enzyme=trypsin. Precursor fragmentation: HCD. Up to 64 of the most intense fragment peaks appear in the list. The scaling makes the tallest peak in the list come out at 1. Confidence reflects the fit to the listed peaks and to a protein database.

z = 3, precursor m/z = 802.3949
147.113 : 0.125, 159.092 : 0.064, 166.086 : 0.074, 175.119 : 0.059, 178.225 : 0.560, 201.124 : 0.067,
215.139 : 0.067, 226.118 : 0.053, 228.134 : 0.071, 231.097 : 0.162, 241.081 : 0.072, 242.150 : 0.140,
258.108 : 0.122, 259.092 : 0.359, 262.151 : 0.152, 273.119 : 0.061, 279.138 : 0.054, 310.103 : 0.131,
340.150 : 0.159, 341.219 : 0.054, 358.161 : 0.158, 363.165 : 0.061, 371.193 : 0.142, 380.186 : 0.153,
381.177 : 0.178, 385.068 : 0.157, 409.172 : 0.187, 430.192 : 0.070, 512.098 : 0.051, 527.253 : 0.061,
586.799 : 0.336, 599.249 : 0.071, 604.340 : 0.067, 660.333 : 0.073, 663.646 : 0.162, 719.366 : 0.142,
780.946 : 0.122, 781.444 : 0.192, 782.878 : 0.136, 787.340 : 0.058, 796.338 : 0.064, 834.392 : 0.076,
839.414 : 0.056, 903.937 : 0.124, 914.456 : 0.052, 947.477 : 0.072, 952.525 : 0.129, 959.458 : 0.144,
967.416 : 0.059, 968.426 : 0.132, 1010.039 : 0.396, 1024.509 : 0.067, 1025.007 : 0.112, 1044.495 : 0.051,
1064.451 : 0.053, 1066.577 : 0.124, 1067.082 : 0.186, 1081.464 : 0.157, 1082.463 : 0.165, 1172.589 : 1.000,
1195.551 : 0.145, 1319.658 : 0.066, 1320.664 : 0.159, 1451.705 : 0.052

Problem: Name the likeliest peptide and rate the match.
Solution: EEVLQELNMFPQLDDEATRK (0.99)

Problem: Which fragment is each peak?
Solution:
mz,ion
147.113,y1
604.340,y5
719.366,y6
834.392,y7
947.477,y8
1172.589,y10
586.799,y10(2+)
1319.658,y11
660.333,y11(2+)
782.878,y13(2+)
839.414,y14(2+)
903.937,y15(2+)
1024.509,y17(2+)
259.092,b2
358.161,b3
959.458,y16-17(2+)
241.081,b2-18
340.150,b3-18
231.097,a2
341.219,int VLQ
371.193,int LQE
1025.007,y17(2+)+i